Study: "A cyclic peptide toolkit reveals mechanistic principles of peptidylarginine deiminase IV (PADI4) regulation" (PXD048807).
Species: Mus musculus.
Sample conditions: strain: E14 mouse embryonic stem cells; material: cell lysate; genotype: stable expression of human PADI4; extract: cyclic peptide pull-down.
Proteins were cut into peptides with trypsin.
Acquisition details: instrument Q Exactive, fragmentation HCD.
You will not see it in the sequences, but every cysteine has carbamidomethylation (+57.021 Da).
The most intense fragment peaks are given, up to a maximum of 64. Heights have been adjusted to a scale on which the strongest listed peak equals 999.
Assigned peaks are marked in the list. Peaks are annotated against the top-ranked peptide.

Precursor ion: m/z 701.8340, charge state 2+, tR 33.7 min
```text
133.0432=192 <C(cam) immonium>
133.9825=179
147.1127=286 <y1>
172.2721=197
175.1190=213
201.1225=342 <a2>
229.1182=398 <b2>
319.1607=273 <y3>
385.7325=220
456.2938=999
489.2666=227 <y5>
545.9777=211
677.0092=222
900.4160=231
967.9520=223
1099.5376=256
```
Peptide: LDSSTCLHAVGDK
Match probability: 90%
Modified residues: only the fixed ones; Calculated monoisotopic mass: 1401.6558 Da; Precursor mass error: -1.7 ppm; Share of listed intensity explained: 37%; Bonds covered: 4 of 12; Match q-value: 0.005; Taxon: Mus musculus; Precursor neutral mass: 1401.653 Da; Residues whose order the peaks leave open: L1-D2, S3-H8, A9-V10, G11-D12